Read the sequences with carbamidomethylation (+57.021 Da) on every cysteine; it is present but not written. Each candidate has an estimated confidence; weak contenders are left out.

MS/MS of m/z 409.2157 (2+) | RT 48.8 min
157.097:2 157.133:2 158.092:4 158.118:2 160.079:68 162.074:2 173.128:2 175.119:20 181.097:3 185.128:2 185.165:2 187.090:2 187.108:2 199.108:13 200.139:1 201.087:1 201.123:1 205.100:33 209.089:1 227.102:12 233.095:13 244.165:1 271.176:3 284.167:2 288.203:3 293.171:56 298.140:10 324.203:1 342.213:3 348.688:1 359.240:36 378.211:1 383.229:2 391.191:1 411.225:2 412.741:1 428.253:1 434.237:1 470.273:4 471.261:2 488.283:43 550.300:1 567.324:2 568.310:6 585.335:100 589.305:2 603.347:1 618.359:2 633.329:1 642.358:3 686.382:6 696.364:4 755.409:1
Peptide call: MTPEALR
Conf.: almost certain
Modifications: none
Explained intensity: 77%
Bond coverage: 6 of 6
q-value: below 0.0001
Order not shown by the fragments: none
Labelled peaks: y5 at 585.34; y5++ at 293.17; y4 at 488.28; y3 at 359.24; a2 at 205.10; y1 at 175.12; b2 at 233.10; internal TP at 199.11; internal PE at 227.10; internal PEA at 298.14; y6 at 686.38; y5-NH3 at 568.31; y4-H2O at 470.27; y1-NH3 at 158.09; y2-NH3 at 271.18; y3-NH3 at 342.21; y2 at 288.20; internal TP-H2O at 181.10; internal PEAL at 411.23; internal AL-CO at 157.13; internal AL at 185.13; y5-H2O at 567.32; y5-H2O++ at 284.17; y4-NH3 at 471.26; internal EA at 201.09

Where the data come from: The study's record names Alteromonas macleodii and Ruegeria pomeroyi DSS-3. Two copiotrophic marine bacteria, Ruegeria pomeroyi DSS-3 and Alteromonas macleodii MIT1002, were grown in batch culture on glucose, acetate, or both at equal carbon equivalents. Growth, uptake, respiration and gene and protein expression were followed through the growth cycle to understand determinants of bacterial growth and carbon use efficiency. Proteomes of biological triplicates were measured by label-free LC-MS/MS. Recorded for this sample: strain: DSS-3; material: cells; medium: acetate. Digested with trypsin. Instrument: Orbitrap Fusion.